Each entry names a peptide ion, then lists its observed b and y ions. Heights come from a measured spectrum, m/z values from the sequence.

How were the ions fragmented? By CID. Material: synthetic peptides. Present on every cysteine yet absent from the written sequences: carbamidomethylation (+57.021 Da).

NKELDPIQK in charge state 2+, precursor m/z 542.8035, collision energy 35
243.145=90 [b_2] 275.171=30 [y_2] 372.188=110 [b_3]
469.751=20 [b_8++] 485.272=999 [b_4] 600.299=619 [b_5]
713.419=250 [y_6] 810.436=40 [b_7] 842.462=350 [y_7]
938.494=50 [b_8]

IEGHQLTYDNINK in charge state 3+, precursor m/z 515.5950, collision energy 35
187.624=10 [y_3++] 243.134=140 [b_2] 244.645=20 [y_4++]
261.156=40 [y_2] 283.140=40 [b_5++] 339.682=40 [b_6++]
374.240=20 [y_3] 383.690=130 [y_6++] 390.206=110 [b_7++]
434.214=80 [y_7++] 437.214=50 [b_4] 471.738=50 [b_8++]
488.283=160 [y_4] 490.756=20 [y_8++] 529.251=70 [b_9++]
554.785=20 [y_9++] 565.273=90 [b_5] 586.273=80 [b_10++]
603.310=310 [y_5] 623.315=20 [y_10++] 642.815=210 [b_11++]
651.826=999 [y_11++] 678.357=100 [b_6] 699.836=120 [b_12++]
716.347=699 [y_12++] 766.373=460 [y_6] 779.405=110 [b_7]
867.421=220 [y_7] 980.505=30 [y_8] 1108.563=20 [y_9]

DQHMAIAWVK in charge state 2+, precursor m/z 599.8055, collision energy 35
244.093=40 [b_2] 246.181=40 [y_2] 381.152=210 [b_3]
432.261=110 [y_3] 477.219=40 [b_8++] 478.263=999 [y_8++]
503.298=200 [y_4] 512.192=160 [b_4] 526.753=10 [b_9++]
542.292=250 [y_9++] 583.229=150 [b_5] 616.382=130 [y_5]
687.419=450 [y_6] 696.313=160 [b_6] 767.350=130 [b_7]
818.459=539 [y_7] 953.430=150 [b_8] 955.518=330 [y_8]
1052.498=130 [b_9]

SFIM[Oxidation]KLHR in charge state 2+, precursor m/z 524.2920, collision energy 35
175.119=375 [y_1] 235.108=375 [b_2] 312.178=624 [y_2]
348.192=208 [b_3] 350.700=208 [y_5++] 368.707=42 [b_6++]
407.242=999 [y_6++] 425.262=666 [y_3] 437.236=83 [b_7++]
480.776=541 [y_7++] 495.227=416 [b_4] 553.357=541 [y_4]
623.322=166 [b_5] 700.392=541 [y_5] 736.406=333 [b_6]
813.476=333 [y_6] 873.465=375 [b_7]

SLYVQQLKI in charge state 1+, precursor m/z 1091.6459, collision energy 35
364.187=200 [b_3] 373.281=20 [y_3] 463.255=160 [b_4]
501.340=130 [y_4] 591.314=170 [b_5] 629.398=190 [y_5]
719.372=440 [b_6] 728.466=200 [y_6] 832.456=999 [b_7]
891.530=270 [y_7] 960.551=140 [b_8]

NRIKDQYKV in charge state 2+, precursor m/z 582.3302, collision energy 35
246.181=60 [y_2] 271.151=20 [b_2] 384.235=30 [b_3]
409.245=20 [y_3] 459.743=20 [b_7++] 512.330=80 [b_4]
523.791=999 [b_8++] 537.303=160 [y_4] 627.357=280 [b_5]
652.330=30 [y_5] 755.416=60 [b_6] 893.509=20 [y_7]
918.479=160 [b_7]

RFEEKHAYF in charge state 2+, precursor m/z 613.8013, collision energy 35
304.177=20 [b_2] 329.150=90 [y_2] 400.187=20 [y_3]
414.212=30 [b_6++] 433.219=60 [b_3] 449.730=270 [b_7++]
531.262=999 [b_8++] 535.751=10 [y_8++] 537.246=130 [y_4]
562.262=110 [b_4] 665.341=30 [y_5] 690.357=250 [b_5]
794.383=20 [y_6] 827.416=60 [b_6] 898.453=110 [b_7]
1070.494=10 [y_8]

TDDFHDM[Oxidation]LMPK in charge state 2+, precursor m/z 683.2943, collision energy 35
244.166=552 [y_2] 332.109=210 [b_3] 375.206=131 [y_3]
444.209=184 [y_7++] 479.177=53 [b_4] 488.290=79 [y_4]
496.195=53 [b_8++] 517.744=526 [y_8++] 561.715=53 [b_9++]
575.257=999 [y_9++] 610.242=263 [b_10++] 616.236=342 [b_5]
632.770=210 [y_10++] 635.326=447 [y_5] 731.263=210 [b_6]
750.352=421 [y_6] 878.299=105 [b_7] 887.411=421 [y_7]
991.383=263 [b_8] 1034.480=79 [y_8] 1122.423=789 [b_9]
1149.507=53 [y_9] 1219.476=105 [b_10]

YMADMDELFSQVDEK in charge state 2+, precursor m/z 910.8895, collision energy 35
276.155=40 [y_2] 295.111=70 [b_2] 366.148=40 [b_3]
391.182=190 [y_3] 481.175=90 [b_4] 490.251=170 [y_4]
612.216=70 [b_5] 618.309=150 [y_5] 670.806=20 [y_11++]
705.341=999 [y_6] 727.243=120 [b_6] 728.319=50 [y_12++]
763.838=90 [y_13++] 829.358=50 [y_14++] 852.410=879 [y_7]
856.285=140 [b_7] 965.494=410 [y_8] 969.369=210 [b_8]
1094.536=270 [y_9] 1116.438=300 [b_9] 1203.470=60 [b_10]
1209.563=440 [y_10] 1331.528=70 [b_11] 1340.604=190 [y_11]
1430.597=140 [b_12] 1455.631=200 [y_12] 1526.668=320 [y_13]
1545.624=100 [b_13] 1657.708=20 [y_14] 1674.666=40 [b_14]

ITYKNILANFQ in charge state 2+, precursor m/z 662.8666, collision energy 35
215.139=20 [b_2] 294.145=559 [y_2] 378.202=20 [b_3]
408.188=360 [y_3] 459.276=40 [b_8++] 474.269=20 [y_8++]
479.225=629 [y_4] 506.297=110 [b_4] 516.298=320 [b_9++]
555.801=200 [y_9++] 589.832=879 [b_10++] 592.309=519 [y_5]
606.325=180 [y_10++] 620.340=150 [b_5] 705.393=40 [y_6]
733.424=529 [b_6] 819.436=140 [y_7] 846.508=999 [b_7]
917.545=849 [b_8] 947.531=50 [y_8] 1031.588=709 [b_9]
1110.594=150 [y_9] 1178.657=549 [b_10] 1211.642=20 [y_10]

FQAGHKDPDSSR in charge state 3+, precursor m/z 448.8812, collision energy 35
175.119=30 [y_1] 276.134=200 [b_2] 281.135=180 [y_5++]
335.177=30 [b_6++] 338.648=30 [y_6++] 347.171=40 [b_3]
349.183=60 [y_3] 392.690=370 [b_7++] 402.696=80 [y_7++]
404.193=20 [b_4] 441.217=260 [b_8++] 464.210=60 [y_4]
471.225=40 [y_8++] 498.730=70 [b_9++] 499.736=50 [y_9++]
535.255=999 [y_10++] 541.252=50 [b_5] 542.246=10 [b_10++]
561.263=310 [y_5] 585.762=30 [b_11++] 599.284=70 [y_11++]
669.347=20 [b_6] 676.290=60 [y_6] 784.374=70 [b_7]
804.385=20 [y_7]

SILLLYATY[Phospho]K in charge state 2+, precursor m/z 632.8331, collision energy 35
201.123=190 [b_2] 314.207=340 [b_3] 363.149=160 [y_5++]
390.142=440 [y_2] 419.691=60 [y_6++] 427.292=430 [b_4]
476.233=200 [y_7++] 491.190=390 [y_3] 532.775=420 [y_8++]
540.376=709 [b_5] 562.227=699 [y_4] 589.317=949 [y_9++]
703.439=340 [b_6] 725.291=999 [y_5] 774.476=330 [b_7]
838.375=799 [y_6] 875.524=270 [b_8] 951.459=749 [y_7]
1064.543=360 [y_8] 1118.553=539 [b_9]

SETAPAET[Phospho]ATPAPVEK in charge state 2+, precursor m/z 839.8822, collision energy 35
276.155=30 [y_2] 318.130=40 [b_3] 389.167=80 [b_4]
472.277=360 [y_4] 497.236=20 [y_9++] 543.314=30 [y_5]
557.257=40 [b_6] 561.758=10 [y_10++] 597.276=170 [y_11++]
640.366=759 [y_6] 645.802=999 [y_12++] 681.321=230 [y_13++]
686.299=60 [b_7] 731.845=160 [y_14++] 741.414=380 [y_7]
796.366=50 [y_15++] 812.451=120 [y_8] 938.350=20 [b_9]
993.465=130 [y_9] 1039.398=150 [b_10] 1122.508=40 [y_10]
1193.545=70 [y_11] 1207.488=120 [b_12] 1290.598=669 [y_12]
1361.635=20 [y_13] 1403.609=30 [b_14] 1532.652=40 [b_15]